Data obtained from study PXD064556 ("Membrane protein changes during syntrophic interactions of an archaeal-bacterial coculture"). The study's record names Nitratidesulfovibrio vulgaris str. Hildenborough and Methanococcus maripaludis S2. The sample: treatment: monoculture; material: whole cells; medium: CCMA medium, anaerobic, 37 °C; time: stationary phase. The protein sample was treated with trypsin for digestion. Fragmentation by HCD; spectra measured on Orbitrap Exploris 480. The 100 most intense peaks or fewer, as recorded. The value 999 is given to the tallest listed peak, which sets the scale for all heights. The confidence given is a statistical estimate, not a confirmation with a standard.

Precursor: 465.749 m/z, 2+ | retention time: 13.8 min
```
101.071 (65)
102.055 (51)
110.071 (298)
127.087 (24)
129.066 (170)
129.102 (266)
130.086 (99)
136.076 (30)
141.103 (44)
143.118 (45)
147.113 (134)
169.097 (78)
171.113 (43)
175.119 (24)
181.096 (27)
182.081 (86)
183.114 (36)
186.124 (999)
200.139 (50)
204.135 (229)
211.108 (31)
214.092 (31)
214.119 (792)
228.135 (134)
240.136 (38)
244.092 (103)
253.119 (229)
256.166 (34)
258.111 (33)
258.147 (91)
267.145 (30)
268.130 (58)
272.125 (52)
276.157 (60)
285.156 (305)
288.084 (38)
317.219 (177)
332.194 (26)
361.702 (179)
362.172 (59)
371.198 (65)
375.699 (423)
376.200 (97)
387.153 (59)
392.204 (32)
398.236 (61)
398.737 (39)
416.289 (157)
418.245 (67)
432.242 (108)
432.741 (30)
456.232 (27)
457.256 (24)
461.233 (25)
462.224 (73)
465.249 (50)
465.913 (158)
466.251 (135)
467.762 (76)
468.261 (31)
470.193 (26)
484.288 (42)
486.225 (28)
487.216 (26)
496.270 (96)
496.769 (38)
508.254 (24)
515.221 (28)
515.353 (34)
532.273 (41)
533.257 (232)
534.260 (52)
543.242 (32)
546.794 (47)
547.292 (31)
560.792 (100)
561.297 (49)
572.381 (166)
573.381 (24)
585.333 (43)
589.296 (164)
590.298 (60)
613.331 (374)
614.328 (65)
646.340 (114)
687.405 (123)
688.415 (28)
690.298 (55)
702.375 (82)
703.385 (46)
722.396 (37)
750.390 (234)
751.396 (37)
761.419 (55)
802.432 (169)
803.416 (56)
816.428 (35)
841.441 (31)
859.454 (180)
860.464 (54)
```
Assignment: AGDDGVVIGK (firm)
Chemical formula: C39H67N11O15
Explained intensity: 31%
Bonds covered: 9 of 9
Measured neutral mass: 929.483 Da
Identified fragments:
  147.11 y1
  204.14 y2
  317.22 y3
  416.29 y4
  515.35 y5
  572.38 y6
  687.41 y7
  802.43 y8
  859.45 y9
  129.07 b2
  244.09 b3
  129.10 y1-H2O
  130.09 y1-NH3
  186.12 y2-H2O
  841.44 y9-H2O
  101.07 a2
  573.38 y6 13C
  860.46 y9 13C
Further peaks fit a co-eluting peptide: VRDLEHLAGEEK/3 at m/z 465.91, with y2 276.16, y4 462.22, b4 484.29, y5 533.26, b5 613.33, y6 646.34, b6 750.39